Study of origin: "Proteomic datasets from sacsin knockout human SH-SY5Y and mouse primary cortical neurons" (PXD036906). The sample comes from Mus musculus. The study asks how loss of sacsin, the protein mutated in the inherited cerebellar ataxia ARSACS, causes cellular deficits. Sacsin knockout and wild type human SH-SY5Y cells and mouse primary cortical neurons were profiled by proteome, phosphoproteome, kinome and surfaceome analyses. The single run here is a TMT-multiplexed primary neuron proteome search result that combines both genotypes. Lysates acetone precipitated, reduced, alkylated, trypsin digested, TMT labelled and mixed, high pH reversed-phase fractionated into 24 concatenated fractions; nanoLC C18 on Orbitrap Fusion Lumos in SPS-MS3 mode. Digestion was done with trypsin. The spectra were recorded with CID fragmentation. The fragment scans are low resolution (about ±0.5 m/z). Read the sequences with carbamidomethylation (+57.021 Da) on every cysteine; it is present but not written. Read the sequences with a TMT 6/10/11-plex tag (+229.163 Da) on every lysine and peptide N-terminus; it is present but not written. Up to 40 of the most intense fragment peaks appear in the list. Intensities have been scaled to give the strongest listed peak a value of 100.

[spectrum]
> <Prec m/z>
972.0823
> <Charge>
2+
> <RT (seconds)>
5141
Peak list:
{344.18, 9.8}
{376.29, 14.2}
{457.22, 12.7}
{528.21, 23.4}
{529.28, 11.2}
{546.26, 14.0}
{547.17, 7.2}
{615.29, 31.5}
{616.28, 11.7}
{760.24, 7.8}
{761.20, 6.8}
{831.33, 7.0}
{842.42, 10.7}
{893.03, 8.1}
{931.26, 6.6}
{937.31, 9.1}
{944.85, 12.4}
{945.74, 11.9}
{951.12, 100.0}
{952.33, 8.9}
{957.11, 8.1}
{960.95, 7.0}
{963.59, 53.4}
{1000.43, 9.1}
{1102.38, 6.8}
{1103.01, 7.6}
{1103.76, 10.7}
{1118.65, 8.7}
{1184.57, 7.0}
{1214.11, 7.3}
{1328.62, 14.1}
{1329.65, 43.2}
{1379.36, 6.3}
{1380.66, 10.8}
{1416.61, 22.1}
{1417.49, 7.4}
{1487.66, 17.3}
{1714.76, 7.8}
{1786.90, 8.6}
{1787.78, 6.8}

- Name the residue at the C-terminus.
  Residue: lysine (K).

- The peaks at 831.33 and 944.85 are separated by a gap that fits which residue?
  For a gap of 113.52, the match is leucine or isoleucine (L/I), with residue mass 113.08.

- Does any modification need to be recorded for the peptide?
  None.

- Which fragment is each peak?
  344.18,b1+
376.29,y1+
457.22,b2+
528.21,b3+
529.28,b3+ iso1
546.26,y3+
615.29,b4+
616.28,b4+ iso1
760.24,y5+
831.33,y6+
944.85,y7+
1328.62,y11+
1380.66,b12-NH3+

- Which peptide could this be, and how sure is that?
  NLASPEGTLATLGLK
Certainty: 99%
Other possibilities: -

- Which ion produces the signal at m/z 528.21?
  m/z 528.21 represents b3+, namely the first 3 residues (NLA), charge 1+.

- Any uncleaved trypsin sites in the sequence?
  Missed sites: 0.

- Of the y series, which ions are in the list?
  y1, y3, y5, y6, y7 and y11.